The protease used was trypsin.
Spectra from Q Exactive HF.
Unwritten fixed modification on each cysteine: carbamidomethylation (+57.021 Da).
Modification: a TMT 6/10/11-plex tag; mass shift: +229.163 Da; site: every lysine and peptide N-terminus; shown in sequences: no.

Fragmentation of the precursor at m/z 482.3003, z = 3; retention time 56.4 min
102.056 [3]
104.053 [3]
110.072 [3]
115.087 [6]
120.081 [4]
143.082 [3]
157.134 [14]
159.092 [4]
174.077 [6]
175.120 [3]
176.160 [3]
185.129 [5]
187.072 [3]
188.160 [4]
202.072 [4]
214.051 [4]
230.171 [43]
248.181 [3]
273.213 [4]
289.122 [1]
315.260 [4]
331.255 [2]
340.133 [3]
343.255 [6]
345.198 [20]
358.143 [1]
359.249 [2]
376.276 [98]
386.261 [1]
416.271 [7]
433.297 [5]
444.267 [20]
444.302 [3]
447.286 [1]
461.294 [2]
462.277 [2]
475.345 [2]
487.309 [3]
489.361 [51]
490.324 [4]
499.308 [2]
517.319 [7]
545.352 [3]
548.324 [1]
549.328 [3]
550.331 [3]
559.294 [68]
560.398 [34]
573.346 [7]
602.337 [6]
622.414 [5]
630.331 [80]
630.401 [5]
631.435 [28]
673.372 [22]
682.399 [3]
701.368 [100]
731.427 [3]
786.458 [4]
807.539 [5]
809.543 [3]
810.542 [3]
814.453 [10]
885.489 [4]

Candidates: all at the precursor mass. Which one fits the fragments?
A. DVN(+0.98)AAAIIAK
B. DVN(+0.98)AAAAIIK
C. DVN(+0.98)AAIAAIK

C, that is, DVN(+0.98)AAIAAIK. The counts of b and y ions that match are 8 for A, 7 for B and 11 for C.

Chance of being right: 0.99
Peak assignments:
* 115.087 = int. AA-CO
* 143.082 = int. AA
* 157.134 = int. AI-CO
* 185.129 = int. AI
* 187.072 = int. N(+0.98)A
* 230.171 = cleaved tag
* 345.198 = b1
* 359.249 = y1-NH3
* 376.276 = y1
* 416.271 = a2
* 444.267 = b2
* 489.361 = y2
* 559.294 = b3
* 560.398 = y3
* 602.337 = a4
* 630.331 = b4
* 631.435 = y4
* 673.372 = a5
* 701.368 = b5
* 786.458 = a6
* 814.453 = b6
* 885.489 = b7